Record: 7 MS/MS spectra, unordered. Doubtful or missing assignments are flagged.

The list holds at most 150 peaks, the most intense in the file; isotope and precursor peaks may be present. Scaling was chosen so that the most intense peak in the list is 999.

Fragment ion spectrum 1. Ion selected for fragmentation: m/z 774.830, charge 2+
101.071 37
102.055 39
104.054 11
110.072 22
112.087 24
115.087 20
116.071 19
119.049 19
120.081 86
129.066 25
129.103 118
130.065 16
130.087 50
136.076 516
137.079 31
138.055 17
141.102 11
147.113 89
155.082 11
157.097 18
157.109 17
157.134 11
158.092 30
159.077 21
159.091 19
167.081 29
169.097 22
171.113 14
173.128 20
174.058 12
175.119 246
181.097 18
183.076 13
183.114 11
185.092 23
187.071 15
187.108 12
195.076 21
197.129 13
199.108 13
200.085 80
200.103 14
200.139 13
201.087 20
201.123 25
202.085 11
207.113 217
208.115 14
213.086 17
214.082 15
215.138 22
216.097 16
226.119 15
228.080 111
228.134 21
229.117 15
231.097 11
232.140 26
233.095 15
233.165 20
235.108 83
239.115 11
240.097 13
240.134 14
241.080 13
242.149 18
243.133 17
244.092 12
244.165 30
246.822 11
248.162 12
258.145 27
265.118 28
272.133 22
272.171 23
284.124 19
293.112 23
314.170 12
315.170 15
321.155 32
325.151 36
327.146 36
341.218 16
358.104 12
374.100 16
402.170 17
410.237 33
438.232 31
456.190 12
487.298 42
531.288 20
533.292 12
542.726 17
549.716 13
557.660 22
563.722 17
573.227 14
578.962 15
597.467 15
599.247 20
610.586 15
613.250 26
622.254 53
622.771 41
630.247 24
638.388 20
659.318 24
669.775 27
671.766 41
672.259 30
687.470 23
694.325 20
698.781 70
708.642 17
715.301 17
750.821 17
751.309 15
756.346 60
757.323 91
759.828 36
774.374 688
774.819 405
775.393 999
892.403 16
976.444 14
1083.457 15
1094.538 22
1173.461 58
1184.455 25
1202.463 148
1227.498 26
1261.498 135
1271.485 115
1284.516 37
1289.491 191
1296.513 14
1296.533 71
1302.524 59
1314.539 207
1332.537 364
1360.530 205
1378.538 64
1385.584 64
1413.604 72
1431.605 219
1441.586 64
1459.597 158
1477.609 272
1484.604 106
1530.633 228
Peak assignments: none
Top hit: no confident match

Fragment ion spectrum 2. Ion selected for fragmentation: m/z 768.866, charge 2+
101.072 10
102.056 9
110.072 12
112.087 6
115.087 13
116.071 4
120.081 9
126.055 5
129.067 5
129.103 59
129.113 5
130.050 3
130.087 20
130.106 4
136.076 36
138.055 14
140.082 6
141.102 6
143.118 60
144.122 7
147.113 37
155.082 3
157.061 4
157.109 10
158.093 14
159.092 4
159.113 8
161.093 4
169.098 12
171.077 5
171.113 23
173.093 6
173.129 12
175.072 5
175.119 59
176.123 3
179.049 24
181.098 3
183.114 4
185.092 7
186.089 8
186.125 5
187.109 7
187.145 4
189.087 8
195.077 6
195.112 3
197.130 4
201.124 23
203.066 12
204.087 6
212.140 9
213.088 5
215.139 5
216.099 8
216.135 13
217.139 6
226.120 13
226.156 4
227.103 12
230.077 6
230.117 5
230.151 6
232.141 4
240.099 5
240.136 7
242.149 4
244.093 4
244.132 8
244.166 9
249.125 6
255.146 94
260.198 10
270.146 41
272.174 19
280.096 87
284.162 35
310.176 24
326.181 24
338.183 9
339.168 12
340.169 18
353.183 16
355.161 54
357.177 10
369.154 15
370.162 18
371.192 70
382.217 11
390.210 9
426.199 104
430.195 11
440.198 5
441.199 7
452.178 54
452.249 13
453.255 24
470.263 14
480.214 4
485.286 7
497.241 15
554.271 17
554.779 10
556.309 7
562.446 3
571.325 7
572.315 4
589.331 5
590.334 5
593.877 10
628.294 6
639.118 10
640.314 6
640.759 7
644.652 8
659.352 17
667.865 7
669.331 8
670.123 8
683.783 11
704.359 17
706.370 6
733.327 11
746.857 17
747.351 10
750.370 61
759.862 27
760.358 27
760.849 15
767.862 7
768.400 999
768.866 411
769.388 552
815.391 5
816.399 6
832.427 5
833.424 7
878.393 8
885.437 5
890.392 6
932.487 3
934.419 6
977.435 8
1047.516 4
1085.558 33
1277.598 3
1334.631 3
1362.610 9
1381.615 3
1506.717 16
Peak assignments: none
Top hit: no reliable match

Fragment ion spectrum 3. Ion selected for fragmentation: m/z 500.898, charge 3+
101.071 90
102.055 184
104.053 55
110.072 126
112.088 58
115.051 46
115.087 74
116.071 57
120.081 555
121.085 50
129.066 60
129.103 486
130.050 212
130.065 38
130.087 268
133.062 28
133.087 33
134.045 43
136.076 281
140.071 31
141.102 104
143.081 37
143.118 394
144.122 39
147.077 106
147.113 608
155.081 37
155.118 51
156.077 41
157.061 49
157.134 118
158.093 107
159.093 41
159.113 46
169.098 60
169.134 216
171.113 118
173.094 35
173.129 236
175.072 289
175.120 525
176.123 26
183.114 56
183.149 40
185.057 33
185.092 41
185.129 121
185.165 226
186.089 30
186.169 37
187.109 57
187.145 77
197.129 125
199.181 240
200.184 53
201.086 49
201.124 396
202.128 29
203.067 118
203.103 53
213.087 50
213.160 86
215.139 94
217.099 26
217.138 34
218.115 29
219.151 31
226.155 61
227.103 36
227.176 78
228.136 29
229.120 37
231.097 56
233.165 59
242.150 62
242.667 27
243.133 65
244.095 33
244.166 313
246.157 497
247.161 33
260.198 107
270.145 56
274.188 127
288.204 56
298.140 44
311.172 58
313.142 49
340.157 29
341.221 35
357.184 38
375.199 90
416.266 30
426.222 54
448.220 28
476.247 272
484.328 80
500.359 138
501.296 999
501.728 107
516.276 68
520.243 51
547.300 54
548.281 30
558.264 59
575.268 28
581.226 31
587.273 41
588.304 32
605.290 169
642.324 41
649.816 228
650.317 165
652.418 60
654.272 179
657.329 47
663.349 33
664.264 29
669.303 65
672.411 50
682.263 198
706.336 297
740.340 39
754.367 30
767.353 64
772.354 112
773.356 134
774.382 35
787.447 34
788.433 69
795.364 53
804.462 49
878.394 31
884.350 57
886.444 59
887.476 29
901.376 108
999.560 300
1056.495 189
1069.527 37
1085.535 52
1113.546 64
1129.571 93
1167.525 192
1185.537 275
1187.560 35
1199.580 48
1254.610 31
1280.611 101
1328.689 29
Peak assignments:
* 175.120 = y1 +R
* 246.157 = y2 +A
* 375.199 = y3 +E
* 476.247 = y4 +T
* 605.290 = y5 +E
* 706.336 = y6 +T
* 1185.537 = y10
* 649.816 = y11^2 +L
* 203.067 = b2 +DS
* 682.263 = b6
* 158.093 = y1-NH3
* 587.273 = y5-H2O
* 1167.525 = y10-H2O
* 1280.611 = y11-H2O
* 185.057 = b2-H2O
* 298.140 = b3-H2O
* 878.394 = b8-H2O
* 175.072 = a2
* 654.272 = a6
* 102.055 = imm(E)
* 112.088 = imm(R-NH3)
* 176.123 = y1 isotope
* 247.161 = y2 isotope
* 650.317 = y11^2 isotope
Top hit: DSLENTLTETEAR and a sodium ion in place of a proton (+21.982 Da), position not fixed by the fragments (0.90)

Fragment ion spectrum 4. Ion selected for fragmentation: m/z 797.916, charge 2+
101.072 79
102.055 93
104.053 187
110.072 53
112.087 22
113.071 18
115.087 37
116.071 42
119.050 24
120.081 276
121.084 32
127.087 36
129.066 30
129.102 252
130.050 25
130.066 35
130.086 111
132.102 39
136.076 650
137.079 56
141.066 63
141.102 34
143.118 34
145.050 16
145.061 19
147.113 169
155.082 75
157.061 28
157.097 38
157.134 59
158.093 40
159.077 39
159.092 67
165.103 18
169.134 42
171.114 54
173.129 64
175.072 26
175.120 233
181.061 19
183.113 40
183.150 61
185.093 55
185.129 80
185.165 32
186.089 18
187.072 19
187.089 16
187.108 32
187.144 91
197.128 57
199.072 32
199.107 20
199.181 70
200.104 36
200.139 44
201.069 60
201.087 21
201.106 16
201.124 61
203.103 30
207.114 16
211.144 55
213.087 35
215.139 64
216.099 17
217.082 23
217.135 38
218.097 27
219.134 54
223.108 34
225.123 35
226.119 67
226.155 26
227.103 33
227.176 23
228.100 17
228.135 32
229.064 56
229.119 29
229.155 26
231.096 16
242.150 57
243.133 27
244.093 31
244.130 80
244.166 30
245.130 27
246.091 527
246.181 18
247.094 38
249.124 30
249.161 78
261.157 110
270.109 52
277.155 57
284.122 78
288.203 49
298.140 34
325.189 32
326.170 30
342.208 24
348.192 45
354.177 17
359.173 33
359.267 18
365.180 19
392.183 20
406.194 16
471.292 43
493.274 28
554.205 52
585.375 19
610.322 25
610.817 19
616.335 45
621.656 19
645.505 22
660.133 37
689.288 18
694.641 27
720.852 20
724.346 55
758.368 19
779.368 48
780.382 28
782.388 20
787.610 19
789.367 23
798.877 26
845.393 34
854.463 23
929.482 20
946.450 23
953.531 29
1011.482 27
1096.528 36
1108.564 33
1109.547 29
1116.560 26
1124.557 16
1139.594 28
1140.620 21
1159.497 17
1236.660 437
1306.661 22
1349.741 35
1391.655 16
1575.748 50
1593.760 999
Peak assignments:
* 147.113 = y1 +K
* 261.157 = y2 +N
* 471.292 = y4 +PL
* 1139.594 = y10
* 1236.660 = y11 +P
* 1349.741 = y12 +L
* 246.091 = b2 +MN
* 359.173 = b3 +L
* 1124.557 = b10
* 129.102 = y1-H2O
* 130.086 = y1-NH3
* 244.130 = y2-NH3
* 610.322 = y11-NH3^2
* 229.064 = b2-NH3
* 218.097 = a2
* 325.189 = int(NLP)
* 348.192 = int(VTF)
* 104.053 = imm(M)
* 120.081 = imm(F)
* 121.084 = imm(F) isotope
* 245.130 = y2-NH3 isotope
* 247.094 = b2 isotope
Top hit: MNLPGEVTFLPLNK and a sodium ion in place of a proton (+21.982 Da), position not fixed by the fragments (0.40) or anything else (0.60)

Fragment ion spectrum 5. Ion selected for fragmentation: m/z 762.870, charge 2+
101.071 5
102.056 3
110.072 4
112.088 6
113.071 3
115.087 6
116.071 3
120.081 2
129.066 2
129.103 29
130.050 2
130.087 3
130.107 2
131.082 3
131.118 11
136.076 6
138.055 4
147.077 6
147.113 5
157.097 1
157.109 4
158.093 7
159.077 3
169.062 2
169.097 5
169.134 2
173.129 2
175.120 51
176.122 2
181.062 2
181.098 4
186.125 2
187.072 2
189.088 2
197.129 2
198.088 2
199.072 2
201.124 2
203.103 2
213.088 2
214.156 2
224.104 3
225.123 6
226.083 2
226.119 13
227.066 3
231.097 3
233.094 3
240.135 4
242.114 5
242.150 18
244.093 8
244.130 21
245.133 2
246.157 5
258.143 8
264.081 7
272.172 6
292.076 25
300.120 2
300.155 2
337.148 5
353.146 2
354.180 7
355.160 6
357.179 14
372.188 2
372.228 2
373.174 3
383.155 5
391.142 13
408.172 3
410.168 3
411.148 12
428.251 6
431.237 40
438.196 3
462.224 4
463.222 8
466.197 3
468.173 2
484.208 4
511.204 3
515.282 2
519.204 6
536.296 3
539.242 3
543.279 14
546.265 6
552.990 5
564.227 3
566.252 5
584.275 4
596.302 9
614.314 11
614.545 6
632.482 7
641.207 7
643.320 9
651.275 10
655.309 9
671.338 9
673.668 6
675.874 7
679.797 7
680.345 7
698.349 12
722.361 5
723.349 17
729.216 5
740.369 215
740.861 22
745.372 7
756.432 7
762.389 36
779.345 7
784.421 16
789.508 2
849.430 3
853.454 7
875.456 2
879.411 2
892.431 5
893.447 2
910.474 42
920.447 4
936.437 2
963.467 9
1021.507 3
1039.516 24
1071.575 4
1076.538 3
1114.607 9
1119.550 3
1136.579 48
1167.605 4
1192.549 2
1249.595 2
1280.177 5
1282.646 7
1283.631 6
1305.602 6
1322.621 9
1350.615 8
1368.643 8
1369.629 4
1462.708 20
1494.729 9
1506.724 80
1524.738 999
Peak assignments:
* 175.120 = y1 +R
* 1114.607 = y11
* 159.077 = b2 +AS
* 411.148 = b4 +TE(+21.98)
* 468.173 = b5 +G
* 879.411 = b9
* 936.437 = b10 +G
* 1192.549 = b12 +QQ
* 1249.595 = b13 +G
* 1350.615 = b14 +T
* 157.109 = y1-H2O
* 158.093 = y1-NH3
* 242.114 = b3-H2O
* 131.082 = a2
* 383.155 = a4
* 1524.738 = prec
* 101.071 = imm(Q)
* 112.088 = imm(R-NH3)
* 176.122 = y1 isotope
Top hit: ASTEGVAIQGQQGTR + a sodium ion in place of a proton (+21.982 Da) (site open) (0.35) or anything else (0.65)

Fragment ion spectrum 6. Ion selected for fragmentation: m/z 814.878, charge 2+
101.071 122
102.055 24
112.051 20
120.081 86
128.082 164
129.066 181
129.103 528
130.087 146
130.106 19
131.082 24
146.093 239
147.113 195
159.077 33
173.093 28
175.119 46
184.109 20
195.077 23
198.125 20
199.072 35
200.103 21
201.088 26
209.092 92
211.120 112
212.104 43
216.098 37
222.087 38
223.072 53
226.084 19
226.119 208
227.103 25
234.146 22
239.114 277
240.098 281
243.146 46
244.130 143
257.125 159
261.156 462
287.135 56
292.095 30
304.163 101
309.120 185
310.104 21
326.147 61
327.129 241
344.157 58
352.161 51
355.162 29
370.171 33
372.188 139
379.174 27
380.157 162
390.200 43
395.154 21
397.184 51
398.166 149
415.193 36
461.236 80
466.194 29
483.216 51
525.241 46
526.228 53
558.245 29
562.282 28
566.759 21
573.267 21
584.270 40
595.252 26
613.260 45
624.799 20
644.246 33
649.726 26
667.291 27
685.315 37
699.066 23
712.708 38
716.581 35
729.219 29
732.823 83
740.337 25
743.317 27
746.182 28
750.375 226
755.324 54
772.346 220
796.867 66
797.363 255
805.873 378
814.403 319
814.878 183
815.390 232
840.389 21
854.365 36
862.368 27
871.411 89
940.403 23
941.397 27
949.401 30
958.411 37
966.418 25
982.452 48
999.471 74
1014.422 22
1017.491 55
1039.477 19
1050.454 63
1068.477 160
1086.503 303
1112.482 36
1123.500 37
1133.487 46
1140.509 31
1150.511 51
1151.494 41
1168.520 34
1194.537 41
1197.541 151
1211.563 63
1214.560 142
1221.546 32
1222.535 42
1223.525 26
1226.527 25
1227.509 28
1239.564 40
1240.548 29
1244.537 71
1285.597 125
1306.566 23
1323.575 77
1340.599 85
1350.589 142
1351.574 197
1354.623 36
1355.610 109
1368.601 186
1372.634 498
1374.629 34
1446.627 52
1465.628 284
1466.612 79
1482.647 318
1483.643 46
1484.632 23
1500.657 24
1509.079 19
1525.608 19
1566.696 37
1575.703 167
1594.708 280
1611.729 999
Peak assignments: none
Top hit: no reliable match

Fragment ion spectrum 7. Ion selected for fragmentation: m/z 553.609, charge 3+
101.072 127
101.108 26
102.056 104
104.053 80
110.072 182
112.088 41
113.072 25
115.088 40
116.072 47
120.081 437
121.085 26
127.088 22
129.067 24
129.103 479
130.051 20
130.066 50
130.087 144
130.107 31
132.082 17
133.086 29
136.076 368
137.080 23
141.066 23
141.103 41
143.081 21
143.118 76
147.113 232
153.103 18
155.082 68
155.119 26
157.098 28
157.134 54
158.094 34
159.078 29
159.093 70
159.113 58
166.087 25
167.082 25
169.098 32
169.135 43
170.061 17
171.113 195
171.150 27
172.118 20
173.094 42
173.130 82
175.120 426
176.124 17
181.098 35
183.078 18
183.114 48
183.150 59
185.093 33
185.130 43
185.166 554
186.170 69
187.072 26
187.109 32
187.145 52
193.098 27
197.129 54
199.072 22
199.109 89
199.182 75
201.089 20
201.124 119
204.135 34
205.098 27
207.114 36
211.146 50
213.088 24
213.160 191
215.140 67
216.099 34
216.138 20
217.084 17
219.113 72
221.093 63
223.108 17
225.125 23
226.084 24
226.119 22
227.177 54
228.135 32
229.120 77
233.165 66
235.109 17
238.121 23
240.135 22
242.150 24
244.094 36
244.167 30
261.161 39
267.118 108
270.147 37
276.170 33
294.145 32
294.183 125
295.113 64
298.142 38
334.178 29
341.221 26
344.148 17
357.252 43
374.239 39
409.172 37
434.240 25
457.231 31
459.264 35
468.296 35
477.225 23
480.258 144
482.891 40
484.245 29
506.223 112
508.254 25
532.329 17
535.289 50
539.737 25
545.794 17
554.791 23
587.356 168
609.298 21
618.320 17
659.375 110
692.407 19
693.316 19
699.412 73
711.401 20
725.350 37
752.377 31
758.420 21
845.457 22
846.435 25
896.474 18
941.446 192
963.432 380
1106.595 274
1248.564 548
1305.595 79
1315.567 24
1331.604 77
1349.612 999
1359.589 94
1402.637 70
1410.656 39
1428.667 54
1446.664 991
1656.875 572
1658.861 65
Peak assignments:
* 175.120 = y1 +R
* 276.170 = y2 +T
* 480.258 = y4 +GF
* 609.298 = y5 +E
* 941.446 = y8 +FGQ
* 539.737 = y9^2 +D(+21.98)
* 1248.564 = y11 +GL
* 1349.612 = y12 +T
* 1446.664 = y13 +P
* 482.891 = y13^3
* 213.160 = b2 +LV
* 158.094 = y1-NH3
* 1331.604 = y12-H2O
* 1428.667 = y13-H2O
* 185.166 = a2
* 409.172 = int(TGLD(+21.98))
* 506.223 = int(PTGLD(+21.98))
* 101.072 = imm(Q)
* 102.056 = imm(E)
* 112.088 = imm(R-NH3)
* 120.081 = imm(F)
* 121.085 = imm(F) isotope
* 176.124 = y1 isotope
* 186.170 = a2 isotope
Top hit: LVPTGLDFGQEGFTR + a sodium ion in place of a proton (+21.982 Da) (site open) (0.90)

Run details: The sample was obtained from Homo sapiens. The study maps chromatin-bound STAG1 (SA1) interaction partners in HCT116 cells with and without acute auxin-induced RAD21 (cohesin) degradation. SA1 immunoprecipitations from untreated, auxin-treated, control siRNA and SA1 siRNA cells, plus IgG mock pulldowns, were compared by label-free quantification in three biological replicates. The enzyme used for digestion was trypsin. Instrument used: Q Exactive. Charge deconvolution was applied to those fragments whose charge was readable.